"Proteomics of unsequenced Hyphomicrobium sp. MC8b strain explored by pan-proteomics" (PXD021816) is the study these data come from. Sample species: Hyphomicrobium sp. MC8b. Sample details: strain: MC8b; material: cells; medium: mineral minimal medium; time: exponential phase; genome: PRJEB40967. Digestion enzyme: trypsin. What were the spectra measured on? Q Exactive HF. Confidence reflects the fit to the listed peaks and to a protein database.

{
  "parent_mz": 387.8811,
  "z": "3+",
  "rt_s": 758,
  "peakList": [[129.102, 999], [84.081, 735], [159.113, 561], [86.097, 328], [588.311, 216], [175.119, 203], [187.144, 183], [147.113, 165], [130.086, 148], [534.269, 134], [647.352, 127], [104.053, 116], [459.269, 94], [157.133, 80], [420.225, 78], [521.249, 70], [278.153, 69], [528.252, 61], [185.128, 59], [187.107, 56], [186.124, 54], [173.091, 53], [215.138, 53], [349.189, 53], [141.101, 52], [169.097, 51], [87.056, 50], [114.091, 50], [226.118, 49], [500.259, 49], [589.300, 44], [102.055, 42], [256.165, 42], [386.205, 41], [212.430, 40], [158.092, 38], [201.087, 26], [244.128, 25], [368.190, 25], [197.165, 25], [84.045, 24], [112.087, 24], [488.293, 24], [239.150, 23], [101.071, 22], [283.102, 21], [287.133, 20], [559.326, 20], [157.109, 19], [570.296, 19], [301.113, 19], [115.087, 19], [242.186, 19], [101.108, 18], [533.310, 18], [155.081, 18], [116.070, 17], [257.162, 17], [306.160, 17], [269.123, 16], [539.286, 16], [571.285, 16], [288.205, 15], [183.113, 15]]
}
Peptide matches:
1. GKAEDKLAAMK	99%
Modified residues: none; Precursor error: -0.8 ppm; Explained intensity: 53%; Bond coverage: 8 of 10; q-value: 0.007; Source protein: Succinate--CoA ligase [ADP-forming] subunit alpha (sucD, N0B7H0); Observed mass: 1160.621 Da
Fragment annotation: 147.113 y1 +K | 278.153 y2 +M | 349.189 y3 +A | 420.225 y4 +A | 533.310 y5 +L | 186.124 b2 +GK | 257.162 b3 +A | 386.205 b4 +E | 129.102 y1-H2O | 130.086 y1-NH3 | 169.097 b2-NH3 | 239.150 b3-H2O | 368.190 b4-H2O | 306.160 b6-H2O 2+ | 256.165 internal-LAA | 84.045 imm(E-H2O) | 84.081 imm(K-NH3) | 86.097 imm(L/I) | 101.108 imm(K) | 102.055 imm(E) | 104.053 imm(M)